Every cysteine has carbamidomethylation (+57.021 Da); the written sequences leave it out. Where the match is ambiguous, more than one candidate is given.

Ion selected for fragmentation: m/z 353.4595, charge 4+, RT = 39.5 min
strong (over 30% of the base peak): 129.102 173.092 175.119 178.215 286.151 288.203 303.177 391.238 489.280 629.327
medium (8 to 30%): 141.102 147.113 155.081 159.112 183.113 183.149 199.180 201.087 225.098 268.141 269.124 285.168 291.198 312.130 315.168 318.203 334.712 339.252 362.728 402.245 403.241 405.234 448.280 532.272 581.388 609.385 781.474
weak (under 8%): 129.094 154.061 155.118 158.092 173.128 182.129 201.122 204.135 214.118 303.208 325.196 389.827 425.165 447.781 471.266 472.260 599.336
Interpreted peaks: {"y1-NH3": 158.092, "a2": 173.092, "y1": 175.119, "b2": 201.087, "y2-H2O": 285.168, "y2-NH3": 286.151, "y2": 303.177, "internal SVQ": 315.168, "y3": 402.245, "b6++": 405.234, "y4-H2O": 471.266, "y4": 489.280, "internal K(+114.04)RPI": 609.385}
Sequence: AEK(+114.04)RPILSVQR
ID confidence: confident
Other candidates: none close
Mods: a diglycine remnant of ubiquitin on K3; Monoisotopic mass: 1409.8103 Da; Share of listed intensity explained: 38%; Bond coverage: 6 of 10; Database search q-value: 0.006

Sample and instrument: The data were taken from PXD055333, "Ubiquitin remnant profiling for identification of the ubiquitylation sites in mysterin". This one is from Homo sapiens. The sample: strain: HEK293T; material: cells; genotype: mysterin RING finger mutant (H4014N) overexpression; extract: K-ε-GG ubiquitin remnant peptide enrichment. Digested with trypsin. Run on Orbitrap Fusion Lumos, fragmented with HCD.